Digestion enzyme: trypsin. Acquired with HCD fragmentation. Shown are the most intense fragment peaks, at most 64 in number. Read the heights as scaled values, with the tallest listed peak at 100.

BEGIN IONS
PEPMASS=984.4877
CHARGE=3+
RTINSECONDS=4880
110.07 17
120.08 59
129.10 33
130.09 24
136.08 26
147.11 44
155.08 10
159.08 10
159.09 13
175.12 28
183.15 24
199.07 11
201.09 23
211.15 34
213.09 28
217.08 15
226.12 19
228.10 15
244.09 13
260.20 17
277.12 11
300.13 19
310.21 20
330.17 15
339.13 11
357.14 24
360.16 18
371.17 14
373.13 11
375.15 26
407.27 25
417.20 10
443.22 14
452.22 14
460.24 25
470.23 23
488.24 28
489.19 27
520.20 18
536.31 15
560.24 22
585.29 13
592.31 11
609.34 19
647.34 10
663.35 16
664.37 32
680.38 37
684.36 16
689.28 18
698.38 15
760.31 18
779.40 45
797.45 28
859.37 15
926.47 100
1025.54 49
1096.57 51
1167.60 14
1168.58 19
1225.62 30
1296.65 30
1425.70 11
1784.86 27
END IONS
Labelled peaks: 120.08 immonium F; 129.10 y1-H2O; 130.09 y1-NH3; 147.11 y1; 159.08 b2; 183.15 int. LP-CO; 199.07 int. SE-H2O; 201.09 int. EA; 211.15 int. LP; 213.09 int. PD; 217.08 int. SE; 228.10 b3-H2O; 244.09 int. DQ; 260.20 y2; 277.12 int. FE; 310.21 int. PLV; 357.14 b4-H2O; 360.16 int. PDF; 375.15 b4; 407.27 y3; 417.20 int. SSEL; 460.24 a5; 470.23 b5-H2O; 488.24 b5; 520.20 int. FDQE; 536.31 y4; 560.24 int. PDFEA; 585.29 b6; 609.34 int. PLVGNQ; 647.34 y5-NH3; 664.37 y5; 689.28 int. PDFEAE; 698.38 b7; 779.40 y6; 797.45 b8; 926.47 y7; 1025.54 y8; 1096.57 b11; 1167.60 b12; 1225.62 y10; 1296.65 y11; 1425.70 y12; 1784.86 y15
Shortlist:
1) ASSELPLVGNQAPDFEAEAVFDQEFIK | 0.90
Modifications: none
Chemical formula: C133H199N31O45
Precursor error: +6.0 ppm
Intensity explained: 75%
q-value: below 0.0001
Order taken from the database: A1-S2, S3-E4, G9-Q11, P13-F15, E18-A19